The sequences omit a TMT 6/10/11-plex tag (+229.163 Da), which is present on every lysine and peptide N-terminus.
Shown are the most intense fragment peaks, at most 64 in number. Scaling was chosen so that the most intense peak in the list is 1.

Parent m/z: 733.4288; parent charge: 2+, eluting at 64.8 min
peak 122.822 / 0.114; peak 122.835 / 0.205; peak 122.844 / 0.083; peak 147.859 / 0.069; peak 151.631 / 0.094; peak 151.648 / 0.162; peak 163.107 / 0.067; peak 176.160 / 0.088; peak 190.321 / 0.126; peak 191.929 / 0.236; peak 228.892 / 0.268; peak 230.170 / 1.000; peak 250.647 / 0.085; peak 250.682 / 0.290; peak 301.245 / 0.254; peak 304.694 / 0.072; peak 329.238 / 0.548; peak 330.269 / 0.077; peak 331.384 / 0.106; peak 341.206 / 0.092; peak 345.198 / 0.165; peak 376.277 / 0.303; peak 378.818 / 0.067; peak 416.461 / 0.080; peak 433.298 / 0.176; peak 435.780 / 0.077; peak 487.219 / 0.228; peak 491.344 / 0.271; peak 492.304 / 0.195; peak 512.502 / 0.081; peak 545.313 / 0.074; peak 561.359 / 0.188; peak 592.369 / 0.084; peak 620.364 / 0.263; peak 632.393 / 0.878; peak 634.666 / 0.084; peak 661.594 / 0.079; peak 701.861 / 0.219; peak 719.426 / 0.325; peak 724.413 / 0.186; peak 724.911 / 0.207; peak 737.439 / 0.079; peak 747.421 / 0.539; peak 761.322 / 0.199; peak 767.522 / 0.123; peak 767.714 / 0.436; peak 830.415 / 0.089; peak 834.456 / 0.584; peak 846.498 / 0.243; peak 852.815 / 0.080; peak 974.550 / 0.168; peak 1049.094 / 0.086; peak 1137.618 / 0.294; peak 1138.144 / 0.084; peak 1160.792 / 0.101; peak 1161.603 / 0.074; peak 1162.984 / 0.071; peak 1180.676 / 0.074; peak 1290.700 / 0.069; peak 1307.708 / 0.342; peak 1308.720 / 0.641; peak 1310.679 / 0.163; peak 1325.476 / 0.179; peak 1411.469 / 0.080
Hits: {"VYQVN[Deamidated]AQGK": "99%"}
PTMs: deamidation on N5
Molecular formula: C60[13C]8H110N14[15N]2O19
Matched intensity: 49%
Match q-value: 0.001
Residues whose order the peaks leave open: none
Peak identities:
peak 122.822 / 0.114 "n/a"; peak 122.835 / 0.205 "n/a"; peak 122.844 / 0.083 "n/a"; peak 147.859 / 0.069 "n/a"; peak 151.631 / 0.094 "n/a"; peak 151.648 / 0.162 "n/a"; peak 163.107 / 0.067 "n/a"; peak 176.160 / 0.088 "n/a"; peak 190.321 / 0.126 "n/a"; peak 191.929 / 0.236 "n/a"; peak 228.892 / 0.268 "n/a"; peak 230.170 / 1.000 "tag ion"; peak 250.647 / 0.085 "n/a"; peak 250.682 / 0.290 "n/a"; peak 301.245 / 0.254 "a1"; peak 304.694 / 0.072 "n/a"; peak 329.238 / 0.548 "b1"; peak 330.269 / 0.077 "n/a"; peak 331.384 / 0.106 "n/a"; peak 341.206 / 0.092 "n/a"; peak 345.198 / 0.165 "n/a"; peak 376.277 / 0.303 "y1"; peak 378.818 / 0.067 "n/a"; peak 416.461 / 0.080 "n/a"; peak 433.298 / 0.176 "y2"; peak 435.780 / 0.077 "n/a"; peak 487.219 / 0.228 "n/a"; peak 491.344 / 0.271 "n/a"; peak 492.304 / 0.195 "b2"; peak 512.502 / 0.081 "n/a"; peak 545.313 / 0.074 "n/a"; peak 561.359 / 0.188 "y3"; peak 592.369 / 0.084 "a3"; peak 620.364 / 0.263 "b3"; peak 632.393 / 0.878 "y4"; peak 634.666 / 0.084 "n/a"; peak 661.594 / 0.079 "n/a"; peak 701.861 / 0.219 "n/a"; peak 719.426 / 0.325 "b4"; peak 724.413 / 0.186 "precursor-H2O(2+)"; peak 724.911 / 0.207 "precursor-NH3(2+)"; peak 737.439 / 0.079 "n/a"; peak 747.421 / 0.539 "y5"; peak 761.322 / 0.199 "n/a"; peak 767.522 / 0.123 "n/a"; peak 767.714 / 0.436 "n/a"; peak 830.415 / 0.089 "n/a"; peak 834.456 / 0.584 "b5"; peak 846.498 / 0.243 "y6"; peak 852.815 / 0.080 "n/a"; peak 974.550 / 0.168 "y7"; peak 1049.094 / 0.086 "n/a"; peak 1137.618 / 0.294 "y8"; peak 1138.144 / 0.084 "n/a"; peak 1160.792 / 0.101 "n/a"; peak 1161.603 / 0.074 "n/a"; peak 1162.984 / 0.071 "n/a"; peak 1180.676 / 0.074 "n/a"; peak 1290.700 / 0.069 "n/a"; peak 1307.708 / 0.342 "n/a"; peak 1308.720 / 0.641 "n/a"; peak 1310.679 / 0.163 "n/a"; peak 1325.476 / 0.179 "n/a"; peak 1411.469 / 0.080 "n/a"

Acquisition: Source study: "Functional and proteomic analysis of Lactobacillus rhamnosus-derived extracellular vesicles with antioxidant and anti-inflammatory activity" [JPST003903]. Source organism: Lacticaseibacillus rhamnosus. Protein cleavage by trypsin. For these spectra the fragmentation method was HCD.